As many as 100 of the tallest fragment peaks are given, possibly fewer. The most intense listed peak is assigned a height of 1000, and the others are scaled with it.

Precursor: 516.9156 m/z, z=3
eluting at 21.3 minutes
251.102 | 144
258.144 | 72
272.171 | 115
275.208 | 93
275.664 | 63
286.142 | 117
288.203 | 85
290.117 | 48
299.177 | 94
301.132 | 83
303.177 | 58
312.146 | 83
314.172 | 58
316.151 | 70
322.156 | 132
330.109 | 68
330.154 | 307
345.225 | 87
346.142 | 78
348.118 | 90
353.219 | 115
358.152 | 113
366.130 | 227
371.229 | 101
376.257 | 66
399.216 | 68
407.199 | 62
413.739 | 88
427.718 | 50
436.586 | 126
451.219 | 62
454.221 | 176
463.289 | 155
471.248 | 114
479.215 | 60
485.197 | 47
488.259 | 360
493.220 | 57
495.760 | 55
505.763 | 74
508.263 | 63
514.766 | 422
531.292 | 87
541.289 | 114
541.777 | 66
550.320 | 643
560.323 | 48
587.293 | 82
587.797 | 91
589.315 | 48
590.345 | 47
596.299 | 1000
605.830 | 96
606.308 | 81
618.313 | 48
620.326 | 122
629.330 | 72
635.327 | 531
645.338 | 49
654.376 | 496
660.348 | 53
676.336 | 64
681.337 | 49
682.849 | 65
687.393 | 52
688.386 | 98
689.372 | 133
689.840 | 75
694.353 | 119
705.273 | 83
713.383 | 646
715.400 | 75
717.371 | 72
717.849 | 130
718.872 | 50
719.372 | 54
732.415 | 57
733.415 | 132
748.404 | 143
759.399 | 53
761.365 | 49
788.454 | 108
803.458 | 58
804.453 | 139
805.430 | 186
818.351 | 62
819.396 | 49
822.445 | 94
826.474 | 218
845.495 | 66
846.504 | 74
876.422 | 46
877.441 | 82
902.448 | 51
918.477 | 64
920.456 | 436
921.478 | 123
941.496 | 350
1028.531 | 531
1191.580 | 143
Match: GGGWYSDLYSSTKK (99%)
PTMs: none
Molecular formula: C70H101N17O23
Monoisotopic mass: 1547.7256 Da
Mass error: -0.4 ppm
Intensity explained: 44%
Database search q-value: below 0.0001
Precursor neutral mass: 1547.725 Da
Matched peaks:
- 596.299: y10++
- 713.383: y6
- 550.320: y5
- 1028.531: y9
- 514.766: y9++
- 941.496: y8
- 330.154: a4
- 366.130: internal YSD
- 826.474: y7
- 463.289: y4
- 1191.580: y10
- 717.849: y12++
- 471.248: y8++
- 358.152: b4
- 275.208: y2
- 587.797: y10-H2O++ M+1
- 348.118: internal YSD-H2O
- 413.739: y7++
- 301.132: internal GGW
- 587.293: y10-H2O++
- 505.763: y9-H2O++
- 316.151: internal SDL
- 376.257: y3
- 275.664: y5++
- 451.219: internal LYSS
- 818.351: b8-H2O
- 479.215: internal YSDL

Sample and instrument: The sample was obtained from Myxococcus xanthus DK 1622. Sample details: strain: DK1622 background; material: cells. Proteins were cut into peptides with trypsin. Mass spectrometer: Orbitrap Exploris 480. Fragmentation method: HCD.